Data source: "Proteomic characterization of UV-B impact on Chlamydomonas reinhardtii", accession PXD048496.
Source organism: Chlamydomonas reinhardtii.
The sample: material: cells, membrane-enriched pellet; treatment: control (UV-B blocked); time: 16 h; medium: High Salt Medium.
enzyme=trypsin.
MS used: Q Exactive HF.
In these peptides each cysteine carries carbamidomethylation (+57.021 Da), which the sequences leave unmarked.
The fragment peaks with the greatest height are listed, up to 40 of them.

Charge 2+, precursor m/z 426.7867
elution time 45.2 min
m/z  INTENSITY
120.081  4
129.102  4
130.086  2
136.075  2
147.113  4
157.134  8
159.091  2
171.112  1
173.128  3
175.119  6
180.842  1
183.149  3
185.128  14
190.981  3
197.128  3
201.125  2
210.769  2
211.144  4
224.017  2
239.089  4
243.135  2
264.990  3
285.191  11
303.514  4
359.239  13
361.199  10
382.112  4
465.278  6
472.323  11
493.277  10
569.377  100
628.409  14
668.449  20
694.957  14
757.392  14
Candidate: ALVPLLAR
Certainty: very high, 99%
PTMs: none | Error: -0.5 ppm | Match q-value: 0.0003 | Source protein: Acyl-coenzyme A oxidase (CHLRE_11g467350v5, A0A2K3D821) | Neutral mass: 851.559 Da | Order not shown by the fragments: A1-L2, L6-A7
Annotation: y1 +R = 175.119; y3 +LA = 359.239; y4 +L = 472.323; y5 +P = 569.377; y5++ = 285.191; y6 +V = 668.449; b2 +AL = 185.128; a2 = 157.134; internal PL-CO = 183.149; internal VP = 197.128; internal PL = 211.144